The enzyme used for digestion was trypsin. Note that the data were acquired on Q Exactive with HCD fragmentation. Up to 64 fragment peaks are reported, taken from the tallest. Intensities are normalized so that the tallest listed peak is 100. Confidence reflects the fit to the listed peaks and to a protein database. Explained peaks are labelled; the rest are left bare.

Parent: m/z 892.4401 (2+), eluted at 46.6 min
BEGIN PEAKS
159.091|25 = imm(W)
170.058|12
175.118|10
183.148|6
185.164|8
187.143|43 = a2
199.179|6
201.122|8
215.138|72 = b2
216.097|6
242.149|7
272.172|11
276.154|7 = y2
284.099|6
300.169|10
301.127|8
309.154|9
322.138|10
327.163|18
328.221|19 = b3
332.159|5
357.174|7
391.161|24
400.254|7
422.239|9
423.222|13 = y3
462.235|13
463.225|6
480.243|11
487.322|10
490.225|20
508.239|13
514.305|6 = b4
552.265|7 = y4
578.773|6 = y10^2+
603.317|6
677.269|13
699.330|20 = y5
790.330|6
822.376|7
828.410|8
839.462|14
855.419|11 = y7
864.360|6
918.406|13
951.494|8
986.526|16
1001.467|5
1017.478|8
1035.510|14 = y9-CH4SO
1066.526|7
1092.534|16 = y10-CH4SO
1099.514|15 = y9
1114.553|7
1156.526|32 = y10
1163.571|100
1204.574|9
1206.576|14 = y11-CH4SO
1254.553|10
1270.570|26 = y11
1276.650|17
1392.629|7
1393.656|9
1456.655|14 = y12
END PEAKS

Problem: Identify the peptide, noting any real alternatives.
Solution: TIIWNGPM[Oxidation]GVFEFEK
Chance of being right: 99%

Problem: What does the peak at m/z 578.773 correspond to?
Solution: The ion at m/z 578.773 is y10^2+, corresponding to the last 10 residues (GPMGVFEFEK), charge 2+.